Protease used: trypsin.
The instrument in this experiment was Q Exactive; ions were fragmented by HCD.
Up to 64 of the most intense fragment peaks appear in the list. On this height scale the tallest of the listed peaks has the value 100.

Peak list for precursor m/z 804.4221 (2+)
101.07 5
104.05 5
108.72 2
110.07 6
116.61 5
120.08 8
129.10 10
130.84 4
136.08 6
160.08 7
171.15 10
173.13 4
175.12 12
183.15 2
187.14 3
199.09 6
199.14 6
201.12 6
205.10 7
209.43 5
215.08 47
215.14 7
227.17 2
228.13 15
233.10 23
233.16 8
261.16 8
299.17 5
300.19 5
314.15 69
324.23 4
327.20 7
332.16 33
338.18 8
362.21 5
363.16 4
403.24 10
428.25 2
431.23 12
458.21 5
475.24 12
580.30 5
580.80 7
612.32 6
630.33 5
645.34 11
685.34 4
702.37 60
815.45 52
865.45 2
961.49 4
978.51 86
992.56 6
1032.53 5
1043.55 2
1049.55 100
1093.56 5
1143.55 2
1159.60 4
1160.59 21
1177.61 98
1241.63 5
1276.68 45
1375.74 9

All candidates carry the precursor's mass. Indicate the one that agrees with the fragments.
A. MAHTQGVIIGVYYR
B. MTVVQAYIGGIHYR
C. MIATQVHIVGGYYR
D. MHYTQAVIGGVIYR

Option: B; peptide: MTVVQAYIGGIHYR. Matched b and y ion counts: 2 for A, 15 for B, 2 for C and 2 for D.

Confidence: 99%
Matched peaks: 101.07 = imm. Q, 104.05 = imm. M, 110.07 = imm. H, 136.08 = imm. Y, 171.15 = int(VV-CO), 173.13 = int(TV-CO), 175.12 = y1, 199.14 = int(VV), 201.12 = int(TV), 205.10 = a2, 215.08 = b2-H2O, 228.13 = int(VQ), 233.10 = b2, 299.17 = int(VQA), 300.19 = int(TVV), 314.15 = b3-H2O, 327.20 = int(VVQ), 332.16 = b3, 338.18 = y2, 363.16 = int(QAY), 403.24 = a4, 428.25 = int(TVVQ), 431.23 = b4, 458.21 = y3-NH3, 475.24 = y3, 580.80 = y10-NH3^2, 612.32 = b6-H2O, 630.33 = b6, 645.34 = y5, 685.34 = y6-NH3, 702.37 = y6, 815.45 = y7, 961.49 = y8-NH3, 978.51 = y8, 1032.53 = y9-NH3, 1049.55 = y9, 1160.59 = y10-NH3, 1177.61 = y10, 1276.68 = y11, 1375.74 = y12